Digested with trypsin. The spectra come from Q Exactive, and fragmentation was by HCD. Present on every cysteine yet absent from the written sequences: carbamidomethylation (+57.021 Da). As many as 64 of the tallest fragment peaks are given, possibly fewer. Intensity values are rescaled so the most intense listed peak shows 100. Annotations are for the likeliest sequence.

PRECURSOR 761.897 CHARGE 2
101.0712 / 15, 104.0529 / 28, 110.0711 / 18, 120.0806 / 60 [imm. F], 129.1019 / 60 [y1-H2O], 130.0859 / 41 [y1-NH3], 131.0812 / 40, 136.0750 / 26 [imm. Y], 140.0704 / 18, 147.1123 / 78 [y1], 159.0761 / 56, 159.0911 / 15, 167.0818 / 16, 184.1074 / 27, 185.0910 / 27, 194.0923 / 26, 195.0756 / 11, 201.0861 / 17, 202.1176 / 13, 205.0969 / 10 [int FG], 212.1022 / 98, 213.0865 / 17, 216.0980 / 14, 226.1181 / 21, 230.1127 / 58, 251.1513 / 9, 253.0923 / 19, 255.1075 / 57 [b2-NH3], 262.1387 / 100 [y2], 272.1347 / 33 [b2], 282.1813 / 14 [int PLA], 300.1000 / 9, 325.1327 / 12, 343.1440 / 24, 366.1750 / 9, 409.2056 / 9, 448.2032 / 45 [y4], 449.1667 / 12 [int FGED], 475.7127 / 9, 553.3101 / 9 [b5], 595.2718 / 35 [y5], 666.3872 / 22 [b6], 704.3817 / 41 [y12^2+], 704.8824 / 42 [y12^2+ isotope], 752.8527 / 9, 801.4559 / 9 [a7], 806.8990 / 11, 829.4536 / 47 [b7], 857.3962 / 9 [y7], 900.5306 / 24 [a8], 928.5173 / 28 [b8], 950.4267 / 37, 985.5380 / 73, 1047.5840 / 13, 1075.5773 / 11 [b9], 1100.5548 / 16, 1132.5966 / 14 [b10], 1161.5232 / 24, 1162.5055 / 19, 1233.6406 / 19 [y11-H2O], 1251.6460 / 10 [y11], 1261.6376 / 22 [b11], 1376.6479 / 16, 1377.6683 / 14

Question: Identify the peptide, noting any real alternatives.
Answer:
  DRPLALYVFGEDK (99%)

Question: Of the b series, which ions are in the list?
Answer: b2, b5, b6, b7, b8, b9, b10 and b11.

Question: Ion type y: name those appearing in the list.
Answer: y1, y2, y4, y5, y7, y11 and y12.